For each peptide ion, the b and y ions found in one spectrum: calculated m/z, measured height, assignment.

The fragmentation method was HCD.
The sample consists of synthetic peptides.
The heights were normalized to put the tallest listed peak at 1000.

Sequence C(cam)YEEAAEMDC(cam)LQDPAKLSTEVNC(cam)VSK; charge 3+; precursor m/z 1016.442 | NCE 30
m/z=147.113 i=124 id=y(1)
m/z=234.145 i=262 id=y(2)
m/z=324.101 i=849 id=b(2)
m/z=333.213 i=148 id=y(3)
m/z=453.144 i=1000 id=b(3)
m/z=493.244 i=156 id=y(4)
m/z=582.186 i=352 id=b(4)
m/z=607.287 i=275 id=y(5)
m/z=653.224 i=198 id=b(5)
m/z=706.355 i=164 id=y(6)
m/z=716.877 i=178 id=y(13)++
m/z=724.261 i=116 id=b(6)
m/z=774.390 i=70 id=y(14)++
m/z=838.420 i=121 id=y(15)++
m/z=936.445 i=148 id=y(8)
m/z=974.977 i=246 id=y(17)++
m/z=1023.478 i=457 id=y(9)
m/z=1032.490 i=403 id=y(18)++
m/z=1098.011 i=350 id=y(19)++
m/z=1136.562 i=276 id=y(10)
m/z=1162.532 i=427 id=y(20)++
m/z=1198.051 i=566 id=y(21)++
m/z=1233.569 i=551 id=y(22)++
m/z=1298.090 i=272 id=y(23)++
m/z=1362.612 i=388 id=y(24)++
m/z=1432.746 i=595 id=y(13)
m/z=1547.773 i=101 id=y(14)

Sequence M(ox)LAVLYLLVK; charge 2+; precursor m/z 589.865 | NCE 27
m/z=147.113 i=106 id=y(1)
m/z=246.181 i=164 id=y(2)
m/z=261.127 i=653 id=b(2)
m/z=332.164 i=537 id=b(3)
m/z=359.265 i=121 id=y(3)
m/z=431.232 i=158 id=b(4)
m/z=472.349 i=87 id=y(4)
m/z=544.316 i=56 id=b(5)
m/z=635.413 i=282 id=y(5)
m/z=707.380 i=36 id=b(6)
m/z=748.497 i=516 id=y(6)
m/z=820.464 i=66 id=b(7)
m/z=847.565 i=662 id=y(7)
m/z=918.602 i=1000 id=y(8)
m/z=933.548 i=51 id=b(8)
m/z=1031.686 i=121 id=y(9)

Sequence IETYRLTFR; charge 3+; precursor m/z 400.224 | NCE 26
m/z=175.119 i=34 id=y(1)
m/z=243.134 i=44 id=b(2)
m/z=322.187 i=10 id=y(2)
m/z=346.714 i=7 id=y(5)++
m/z=423.235 i=16 id=y(3)
m/z=428.245 i=35 id=y(6)++
m/z=478.769 i=668 id=y(7)++
m/z=512.777 i=2 id=b(8)++
m/z=536.319 i=30 id=y(4)
m/z=543.291 i=1000 id=y(8)++
m/z=663.346 i=2 id=b(5)

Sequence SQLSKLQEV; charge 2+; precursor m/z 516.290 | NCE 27
m/z=118.086 i=155 id=y(1)
m/z=216.098 i=1000 id=b(2)
m/z=329.182 i=193 id=b(3)
m/z=472.774 i=51 id=y(8)++
m/z=616.366 i=87 id=y(5)
m/z=657.393 i=71 id=b(6)
m/z=703.398 i=568 id=y(6)
m/z=785.452 i=178 id=b(7)
m/z=816.483 i=962 id=y(7)
m/z=914.494 i=106 id=b(8)

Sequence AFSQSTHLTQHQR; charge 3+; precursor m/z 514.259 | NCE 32
m/z=175.119 i=64 id=y(1)
m/z=219.113 i=114 id=b(2)
m/z=303.178 i=71 id=y(2)
m/z=440.236 i=96 id=y(3)
m/z=460.246 i=90 id=y(7)++
m/z=554.286 i=157 id=y(9)++
m/z=618.316 i=119 id=y(10)++
m/z=661.832 i=1000 id=y(11)++
m/z=669.343 i=214 id=y(5)
m/z=735.366 i=117 id=y(12)++
m/z=782.427 i=128 id=y(6)
m/z=919.486 i=124 id=y(7)

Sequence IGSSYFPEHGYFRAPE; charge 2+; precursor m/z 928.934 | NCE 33
m/z=148.060 i=32 id=y(1)
m/z=171.113 i=40 id=b(2)
m/z=245.113 i=119 id=y(2)
m/z=258.145 i=31 id=b(3)
m/z=345.177 i=21 id=b(4)
m/z=472.251 i=23 id=y(4)
m/z=488.735 i=140 id=y(8)++
m/z=508.240 i=48 id=b(5)
m/z=553.257 i=23 id=y(9)++
m/z=601.783 i=265 id=y(10)++
m/z=619.320 i=68 id=y(5)
m/z=675.317 i=151 id=y(11)++
m/z=756.849 i=18 id=y(12)++
m/z=771.362 i=19 id=b(13)++
m/z=782.383 i=111 id=y(6)
m/z=800.365 i=43 id=y(13)++
m/z=839.405 i=319 id=y(7)
m/z=843.881 i=36 id=y(14)++
m/z=855.407 i=34 id=b(15)++
m/z=872.392 i=61 id=y(15)++
m/z=881.404 i=24 id=b(8)
m/z=976.464 i=238 id=y(8)
m/z=1018.463 i=45 id=b(9)
m/z=1105.506 i=104 id=y(9)
m/z=1202.559 i=1000 id=y(10)
m/z=1349.627 i=168 id=y(11)
m/z=1512.691 i=49 id=y(12)
m/z=1599.723 i=20 id=y(13)

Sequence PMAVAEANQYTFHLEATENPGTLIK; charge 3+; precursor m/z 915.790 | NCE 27
m/z=147.113 i=56 id=y(1)
m/z=229.101 i=354 id=b(2)
m/z=300.138 i=672 id=b(3)
m/z=373.281 i=58 id=y(3)
m/z=470.243 i=139 id=b(5)
m/z=586.812 i=68 id=y(11)++
m/z=599.286 i=119 id=b(6)
m/z=628.403 i=207 id=y(6)
m/z=670.323 i=88 id=b(7)
m/z=711.883 i=118 id=y(13)++
m/z=730.835 i=85 id=b(13)++
m/z=742.446 i=68 id=y(7)
m/z=835.941 i=86 id=y(15)++
m/z=887.417 i=78 id=b(16)++
m/z=917.473 i=94 id=y(16)++
m/z=972.536 i=100 id=y(9)
m/z=981.502 i=59 id=y(17)++
m/z=1038.523 i=300 id=y(18)++
m/z=1043.573 i=549 id=y(10)
m/z=1074.042 i=416 id=y(19)++
m/z=1138.563 i=396 id=y(20)++
m/z=1172.616 i=333 id=y(11)
m/z=1174.082 i=1000 id=y(21)++
m/z=1223.616 i=438 id=y(22)++
m/z=1259.135 i=700 id=y(23)++
m/z=1285.700 i=214 id=y(12)
m/z=1324.655 i=181 id=y(24)++
m/z=1422.759 i=116 id=y(13)
m/z=1670.875 i=88 id=y(15)

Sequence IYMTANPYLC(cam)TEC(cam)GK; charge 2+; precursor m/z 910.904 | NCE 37
m/z=147.113 i=55 id=y(1)
m/z=204.134 i=139 id=y(2)
m/z=277.155 i=1000 id=b(2)
m/z=364.165 i=599 id=y(3)
m/z=408.195 i=40 id=b(3)
m/z=493.208 i=182 id=y(4)
m/z=594.255 i=481 id=y(5)
m/z=754.286 i=659 id=y(6)
m/z=867.370 i=574 id=y(7)
m/z=1030.433 i=202 id=y(8)
m/z=1127.486 i=981 id=y(9)
m/z=1241.529 i=127 id=y(10)
m/z=1312.566 i=62 id=y(11)